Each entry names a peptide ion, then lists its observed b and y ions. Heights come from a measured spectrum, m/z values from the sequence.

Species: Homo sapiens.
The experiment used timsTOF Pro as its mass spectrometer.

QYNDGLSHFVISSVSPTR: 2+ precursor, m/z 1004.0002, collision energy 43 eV
> mz:406.172 int:57 b3
> mz:521.199 int:96 b4
> mz:559.320 int:79 y5
> mz:691.305 int:40 b6
> mz:733.384 int:100 y7
> mz:778.337 int:68 b7
> mz:846.468 int:73 y8
> mz:1161.532 int:48 b10
> mz:1229.664 int:75 y11
> mz:1316.696 int:55 y12
> mz:1429.780 int:9 y13

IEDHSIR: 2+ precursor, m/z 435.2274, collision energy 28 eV
> mz:288.203 int:72 y2
> mz:358.161 int:100 b3
> mz:512.294 int:86 y4
> mz:627.321 int:44 y5
> mz:756.363 int:46 y6

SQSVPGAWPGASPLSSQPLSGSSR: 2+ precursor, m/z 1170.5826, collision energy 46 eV
> mz:556.273 int:66 b6
> mz:627.310 int:100 b7
> mz:703.373 int:73 y7
> mz:813.389 int:56 b8
> mz:831.432 int:74 y8
> mz:918.464 int:69 y9
> mz:1005.496 int:96 y10
> mz:1125.532 int:79 b12
> mz:1422.701 int:83 b15

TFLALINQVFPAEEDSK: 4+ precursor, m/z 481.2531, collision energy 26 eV
> mz:362.207 int:26 b3
> mz:433.245 int:19 b4
> mz:546.329 int:30 b5
> mz:575.275 int:65 y10++
> mz:632.296 int:50 y11++
> mz:688.838 int:100 y12++
> mz:745.380 int:45 y13++
> mz:780.899 int:39 y14++
> mz:1021.484 int:37 y9
> mz:1149.542 int:34 y10
> mz:1263.585 int:24 y11

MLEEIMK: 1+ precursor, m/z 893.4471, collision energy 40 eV
> mz:374.174 int:68 b3
> mz:391.237 int:75 y3
> mz:503.217 int:56 b4
> mz:520.280 int:49 y4
> mz:616.301 int:100 b5
> mz:649.323 int:70 y5
> mz:747.342 int:43 b6

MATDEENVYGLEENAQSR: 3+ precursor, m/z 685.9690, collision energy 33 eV
> mz:419.159 int:48 b4
> mz:704.332 int:100 y6
> mz:791.288 int:16 b7
> mz:833.375 int:63 y7
> mz:890.356 int:40 b8
> mz:946.459 int:34 y8
> mz:1003.480 int:45 y9
> mz:1223.525 int:38 b11
> mz:1265.612 int:45 y11

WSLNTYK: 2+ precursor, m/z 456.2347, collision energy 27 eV
> mz:310.176 int:37 y2
> mz:411.224 int:100 y3
> mz:525.267 int:45 y4
> mz:638.351 int:37 y5
> mz:725.383 int:75 y6

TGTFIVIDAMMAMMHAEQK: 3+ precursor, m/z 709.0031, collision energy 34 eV
> mz:407.193 int:73 b4
> mz:520.277 int:79 b5
> mz:612.310 int:66 y5
> mz:619.345 int:37 b6
> mz:639.777 int:21 y11++
> mz:697.290 int:95 y12++
> mz:753.832 int:88 y13++
> mz:803.366 int:89 y14++
> mz:859.908 int:92 y15++
> mz:874.391 int:57 y7
> mz:945.428 int:61 y8
> mz:1076.469 int:88 y9
> mz:1207.509 int:75 y10
> mz:1393.573 int:100 y12

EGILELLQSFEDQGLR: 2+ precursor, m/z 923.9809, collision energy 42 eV
> mz:542.282 int:42 b5
> mz:588.310 int:82 y5
> mz:655.366 int:81 b6
> mz:717.353 int:83 y6
> mz:768.450 int:59 b7
> mz:864.421 int:85 y7
> mz:896.509 int:10 b8
> mz:951.453 int:100 y8
> mz:1079.512 int:100 y9
> mz:1192.596 int:45 y10
> mz:1305.680 int:76 y11

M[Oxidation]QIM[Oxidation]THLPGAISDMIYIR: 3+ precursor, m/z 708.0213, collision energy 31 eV
> mz:387.667 int:51 b6++
> mz:451.266 int:48 y3
> mz:564.350 int:47 y4
> mz:618.326 int:100 y11++
> mz:695.391 int:53 y5
> mz:714.336 int:66 b13++
> mz:810.418 int:29 y6
> mz:867.439 int:29 y15++
> mz:887.411 int:41 b7
> mz:897.450 int:63 y7
> mz:923.981 int:89 y16++
> mz:1081.571 int:43 y9
> mz:1235.645 int:35 y11

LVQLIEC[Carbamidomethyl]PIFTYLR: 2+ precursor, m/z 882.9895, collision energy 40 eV
> mz:341.218 int:68 b3
> mz:454.302 int:6 b4
> mz:552.314 int:100 y4
> mz:567.386 int:47 b5
> mz:696.429 int:63 b6
> mz:699.382 int:46 y5
> mz:812.466 int:38 y6
> mz:909.519 int:47 y7
> mz:1069.550 int:64 y8
> mz:1198.593 int:8 y9
> mz:1311.677 int:35 y10
> mz:1424.761 int:20 y11

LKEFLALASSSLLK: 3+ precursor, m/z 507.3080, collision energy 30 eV
> mz:260.197 int:31 y2
> mz:371.229 int:43 b3
> mz:373.281 int:19 y3
> mz:460.313 int:48 y4
> mz:518.297 int:32 b4
> mz:547.345 int:52 y5
> mz:631.381 int:36 b5
> mz:634.377 int:100 y6
> mz:687.406 int:29 b13++
> mz:702.419 int:89 b6
> mz:705.414 int:87 y7
> mz:815.503 int:16 b7
> mz:818.498 int:24 y8
> mz:886.540 int:42 b8
> mz:889.535 int:14 y9
> mz:1002.619 int:27 y10